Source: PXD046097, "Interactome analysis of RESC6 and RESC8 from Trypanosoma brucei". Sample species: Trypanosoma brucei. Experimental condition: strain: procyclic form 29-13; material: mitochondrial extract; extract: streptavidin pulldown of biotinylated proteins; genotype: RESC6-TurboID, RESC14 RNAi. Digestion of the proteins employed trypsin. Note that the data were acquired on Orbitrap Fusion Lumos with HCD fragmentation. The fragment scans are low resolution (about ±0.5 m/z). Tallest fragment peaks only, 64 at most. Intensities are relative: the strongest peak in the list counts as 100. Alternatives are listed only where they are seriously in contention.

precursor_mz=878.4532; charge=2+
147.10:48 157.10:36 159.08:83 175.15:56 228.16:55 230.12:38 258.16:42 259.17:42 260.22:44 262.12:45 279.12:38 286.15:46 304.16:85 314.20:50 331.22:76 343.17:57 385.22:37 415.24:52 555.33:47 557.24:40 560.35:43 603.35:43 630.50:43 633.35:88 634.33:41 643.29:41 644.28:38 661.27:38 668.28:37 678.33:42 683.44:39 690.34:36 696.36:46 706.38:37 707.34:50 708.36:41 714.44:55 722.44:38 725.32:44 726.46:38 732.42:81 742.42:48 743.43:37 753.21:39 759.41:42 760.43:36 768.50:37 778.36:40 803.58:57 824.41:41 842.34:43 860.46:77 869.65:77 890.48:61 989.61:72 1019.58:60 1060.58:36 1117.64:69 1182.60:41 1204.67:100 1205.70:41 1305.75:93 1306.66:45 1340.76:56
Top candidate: GVFFTSGATESNNIAIK, 0.99
Modified residues: none
Mass error: +4.5 ppm
Explained intensity: 30%
Bonds covered: 11 of 16
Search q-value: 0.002
From protein: cysteine desulfurase (Tb11.55.0013, Q386Y7)
Location: 102-118
Precursor neutral mass: 1754.892 Da
Residues the ladder does not order: G1-V2, T9-E10, S11-I14
Assigned peaks: 1204.67 (y12), 1305.75 (y13), 304.16 (b3), 869.65 (prec-H2O²⁺), 331.22 (y3), 989.61 (y9), 1117.64 (y11), 147.10 (y1), 696.36 (b7), 1306.66 (y13+i), 260.22 (y2), 759.41 (y7), 678.33 (b7-H2O), 1205.70 (y12+i), 1060.58 (y10), 157.10 (b2)